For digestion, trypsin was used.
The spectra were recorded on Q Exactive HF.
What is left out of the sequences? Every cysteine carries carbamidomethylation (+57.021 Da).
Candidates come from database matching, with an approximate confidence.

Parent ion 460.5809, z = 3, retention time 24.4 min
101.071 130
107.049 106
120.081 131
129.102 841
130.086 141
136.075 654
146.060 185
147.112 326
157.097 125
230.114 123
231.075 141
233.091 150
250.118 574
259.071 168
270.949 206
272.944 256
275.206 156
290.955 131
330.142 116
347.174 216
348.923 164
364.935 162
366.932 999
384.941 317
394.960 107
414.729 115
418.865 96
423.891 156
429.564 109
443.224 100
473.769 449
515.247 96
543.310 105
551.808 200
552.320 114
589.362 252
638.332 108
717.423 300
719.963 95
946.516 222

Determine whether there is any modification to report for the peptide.
No, nothing to report.

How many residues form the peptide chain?
A total of 12 residues.

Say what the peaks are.
y1 +K at 147.11 | y2 +K at 275.21 | y5 +SNI at 589.36 | y6 +Q at 717.42 | y8 +TQ at 946.52 | y8^2 at 473.77 | y10^2 +GV at 551.81 | y1-H2O at 129.10 | y1-NH3 at 130.09 | y7-NH3^2 at 414.73 | a2 at 250.12 | int QSN at 330.14 | int QSNI at 443.22 | imm Q at 101.07 | imm Y at 136.08

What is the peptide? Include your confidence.
NYGVTQQSNIKK
Est. probability: 99%

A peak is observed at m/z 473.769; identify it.
m/z 473.769 is labelled y8^2, which refers to the last 8 residues (TQQSNIKK), charge 2+.